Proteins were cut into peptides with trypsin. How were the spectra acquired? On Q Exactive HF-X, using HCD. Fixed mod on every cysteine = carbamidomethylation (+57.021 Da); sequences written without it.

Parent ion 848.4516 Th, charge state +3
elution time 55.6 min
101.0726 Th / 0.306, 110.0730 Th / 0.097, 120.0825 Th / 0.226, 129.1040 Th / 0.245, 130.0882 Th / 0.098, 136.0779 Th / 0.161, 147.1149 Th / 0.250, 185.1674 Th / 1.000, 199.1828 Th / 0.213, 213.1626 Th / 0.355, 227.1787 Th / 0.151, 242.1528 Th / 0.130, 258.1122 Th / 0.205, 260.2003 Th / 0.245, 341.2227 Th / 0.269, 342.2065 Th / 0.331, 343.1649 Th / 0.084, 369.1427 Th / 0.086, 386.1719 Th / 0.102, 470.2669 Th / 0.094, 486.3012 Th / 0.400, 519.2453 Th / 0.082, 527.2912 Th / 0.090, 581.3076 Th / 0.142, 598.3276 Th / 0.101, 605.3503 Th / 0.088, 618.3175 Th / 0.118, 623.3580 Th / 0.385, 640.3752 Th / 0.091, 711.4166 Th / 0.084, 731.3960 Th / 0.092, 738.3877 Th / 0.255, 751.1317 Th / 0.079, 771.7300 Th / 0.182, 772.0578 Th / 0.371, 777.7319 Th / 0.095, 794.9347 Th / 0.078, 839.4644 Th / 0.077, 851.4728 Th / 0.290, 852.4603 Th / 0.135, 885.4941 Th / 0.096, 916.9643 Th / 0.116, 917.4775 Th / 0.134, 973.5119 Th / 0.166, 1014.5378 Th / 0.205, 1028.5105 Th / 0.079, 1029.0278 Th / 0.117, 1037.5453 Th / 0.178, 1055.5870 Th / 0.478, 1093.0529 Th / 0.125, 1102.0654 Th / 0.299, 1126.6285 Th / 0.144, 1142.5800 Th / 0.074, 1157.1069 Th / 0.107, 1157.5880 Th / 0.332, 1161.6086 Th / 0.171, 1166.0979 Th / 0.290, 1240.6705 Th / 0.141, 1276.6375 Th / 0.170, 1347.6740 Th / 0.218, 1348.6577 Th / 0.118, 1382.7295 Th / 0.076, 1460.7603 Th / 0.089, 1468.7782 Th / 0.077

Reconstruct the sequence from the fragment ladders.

The precursor's neutral mass is 2542.333 Da, given m/z 848.4516 and charge 3+.

From a start of water plus a proton (19.018), the y ions read from the C-terminal end:
y1 147.1149: +128.0971 = K
y2 260.2003: +113.0854 = L/I
y4 486.3012: +226.1009 = a gap, perhaps E + P
y5 623.3580: +137.0568 = H
y6 738.3877: +115.0297 = D
y7 851.4728: +113.0851 = L/I
y8 1014.5378: +163.0650 = Y
y9 1161.6086: +147.0708 = F
y10 1276.6375: +115.0289 = D
y11 1347.6740: +71.0365 = A
y12 1460.7603: +113.0863 = L/I
Gap from the last y ion to MH+: 1082.58 = an unread stretch

The b ions, taken from the N-terminus, build up from a proton (1.007):
b2 213.1626: +212.1553 = a gap, perhaps L/I + V
b3 341.2227: +128.0601 = Q
b4 470.2669: +129.0442 = E
b5 598.3276: +128.0607 = Q
b6 711.4166: +113.0890 = L/I
b ion 1382.7295: +671.3129 = an unread stretch

Joining the ladders at b 711.4166 and y 1460.7603: 372.17 = a mass that would fit W + W

Result: <212.1553>QEQL<372.17>LADFYLDH<226.1009>LK, incomplete where a mass is shown. Any L could be I.

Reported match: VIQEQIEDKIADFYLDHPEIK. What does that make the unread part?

212.1553: VI, 212.152 by calculation
372.17: EDK, 372.164 by calculation
226.1009: PE, 226.095 by calculation
The whole peptide comes to 2542.296 Da, against 2542.333 measured.

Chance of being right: 99%
Explained peaks: 101.07 Q immonium; 110.07 H immonium; 120.08 F immonium; 129.10 y1-18; 130.09 y1-17; 136.08 Y immonium; 147.11 y1; 185.17 a2; 213.16 b2; 242.15 internal IQ; 258.11 internal QE; 260.20 y2; 341.22 b3; 386.17 internal QEQ; 470.27 b4; 486.30 y4; 581.31 y9^2+; 598.33 b5; 605.35 y5-18; 623.36 y5; 711.42 b6; 738.39 y6; 777.73 y19^3+; 794.93 y13^2+; 851.47 y7; 916.96 y15^2+; 973.51 y16^2+; 1014.54 y8; 1029.03 y17-17^2+; 1037.55 y17^2+; 1093.05 y18-18^2+; 1102.07 y18^2+; 1142.58 b19^2+; 1157.59 y19-17^2+; 1161.61 y9; 1166.10 y19^2+; 1276.64 y10; 1347.67 y11; 1382.73 b12; 1460.76 y12